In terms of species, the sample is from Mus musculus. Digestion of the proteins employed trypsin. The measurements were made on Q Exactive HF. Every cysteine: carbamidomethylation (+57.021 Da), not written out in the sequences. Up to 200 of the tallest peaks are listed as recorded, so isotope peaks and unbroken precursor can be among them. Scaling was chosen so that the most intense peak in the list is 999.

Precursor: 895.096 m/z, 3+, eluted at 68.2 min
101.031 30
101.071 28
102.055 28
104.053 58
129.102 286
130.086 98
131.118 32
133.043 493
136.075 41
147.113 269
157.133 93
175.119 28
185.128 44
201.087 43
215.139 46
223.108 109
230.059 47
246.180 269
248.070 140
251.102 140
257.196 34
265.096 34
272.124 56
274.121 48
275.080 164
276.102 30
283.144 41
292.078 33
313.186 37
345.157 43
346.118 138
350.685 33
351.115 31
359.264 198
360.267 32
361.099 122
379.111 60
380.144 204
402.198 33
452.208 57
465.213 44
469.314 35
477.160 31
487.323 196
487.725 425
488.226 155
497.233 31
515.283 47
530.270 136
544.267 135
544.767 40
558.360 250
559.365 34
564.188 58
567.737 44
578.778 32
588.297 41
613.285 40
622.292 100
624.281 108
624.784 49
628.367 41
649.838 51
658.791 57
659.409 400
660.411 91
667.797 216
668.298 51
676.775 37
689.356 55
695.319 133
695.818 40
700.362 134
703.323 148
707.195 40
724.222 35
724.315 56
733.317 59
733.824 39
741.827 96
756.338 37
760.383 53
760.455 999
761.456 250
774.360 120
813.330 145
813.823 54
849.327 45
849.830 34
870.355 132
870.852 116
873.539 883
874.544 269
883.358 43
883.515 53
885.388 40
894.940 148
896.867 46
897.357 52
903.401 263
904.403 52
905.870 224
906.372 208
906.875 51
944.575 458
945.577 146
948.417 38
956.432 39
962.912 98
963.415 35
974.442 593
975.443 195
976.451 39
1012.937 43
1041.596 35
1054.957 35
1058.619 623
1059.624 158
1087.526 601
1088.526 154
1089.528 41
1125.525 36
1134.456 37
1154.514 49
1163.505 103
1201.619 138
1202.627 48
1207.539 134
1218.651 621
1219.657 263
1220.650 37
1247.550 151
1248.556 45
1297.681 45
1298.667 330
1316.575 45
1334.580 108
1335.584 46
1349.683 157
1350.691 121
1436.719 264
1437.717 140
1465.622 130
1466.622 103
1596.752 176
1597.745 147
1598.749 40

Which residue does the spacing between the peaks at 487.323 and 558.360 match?
The separation is 71.037, consistent with alanine (A) at residue mass 71.037.

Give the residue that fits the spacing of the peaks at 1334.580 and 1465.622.
Gap: 131.042 | Match: methionine (M) | Residue mass: 131.040

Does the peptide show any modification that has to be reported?
Negative.

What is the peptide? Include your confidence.
KKTDDDAEAICSMCNALTTAQIVK 0.99

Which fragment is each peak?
[(101.071, "Q immonium"), (102.055, "E immonium"), (104.053, "M immonium"), (129.102, "b2^2+"), (130.086, "y1-NH3"), (133.043, "C(cam) immonium"), (147.113, "y1"), (157.133, "internal AI-CO"), (185.128, "internal AI"), (201.087, "internal AE"), (215.139, "internal LT"), (230.059, "internal CS-H2O"), (246.180, "y2"), (248.070, "internal CS"), (257.196, "b2"), (272.124, "internal AEA"), (274.121, "internal IC"), (275.080, "internal CN"), (292.078, "internal MC"), (313.186, "internal AQI"), (345.157, "internal AIC"), (346.118, "internal CNA"), (359.264, "y3"), (360.267, "y3 iso1"), (361.099, "internal CSM-H2O"), (379.111, "internal CSM"), (402.198, "internal TTAQ"), (452.208, "b8^2+"), (469.314, "y4-H2O"), (477.160, "internal MCNA"), (487.323, "y4"), (487.725, "b9^2+"), (488.226, "b9^2+ iso1"), (544.267, "b10^2+"), (544.767, "b10^2+ iso1"), (558.360, "y5"), (559.365, "y5 iso1"), (588.297, "b5"), (624.281, "b11^2+"), (624.784, "b11^2+ iso1"), (658.791, "b12-H2O^2+"), (659.409, "y6"), (660.411, "y6 iso1"), (667.797, "b12^2+"), (668.298, "b12^2+ iso1"), (703.323, "b6"), (724.315, "b13-H2O^2+"), (733.317, "b13^2+"), (733.824, "b13^2+ iso1"), (760.455, "y7"), (761.456, "y7 iso1"), (774.360, "b7"), (813.330, "b14^2+"), (870.355, "b15^2+"), (870.852, "b15^2+ iso1"), (873.539, "y8"), (874.544, "y8 iso1"), (885.388, "b8-H2O"), (896.867, "b16-H2O^2+"), (897.357, "b16-NH3^2+"), (903.401, "b8"), (904.403, "b8 iso1"), (905.870, "b16^2+"), (906.372, "b16^2+ iso1"), (906.875, "b16^2+ iso2"), (944.575, "y9"), (945.577, "y9 iso1"), (956.432, "b9-H2O"), (974.442, "b9"), (975.443, "b9 iso1"), (976.451, "b9 iso2"), (1012.937, "b18^2+"), (1041.596, "y10-NH3"), (1054.957, "b19-NH3^2+"), (1058.619, "y10"), (1059.624, "y10 iso1"), (1087.526, "b10"), (1088.526, "b10 iso1"), (1089.528, "b10 iso2"), (1201.619, "y11-NH3"), (1202.627, "y11-NH3 iso1"), (1218.651, "y11"), (1219.657, "y11 iso1"), (1247.550, "b11"), (1248.556, "b11 iso1"), (1316.575, "b12-H2O"), (1334.580, "b12"), (1335.584, "b12 iso1"), (1349.683, "y12"), (1350.691, "y12 iso1"), (1436.719, "y13"), (1437.717, "y13 iso1"), (1465.622, "b13"), (1466.622, "b13 iso1"), (1596.752, "y14"), (1597.745, "y14 iso1"), (1598.749, "y14 iso2")]

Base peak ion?
mz=760.455; ion=y7; description=the last 7 residues (TTAQIVK), charge 1+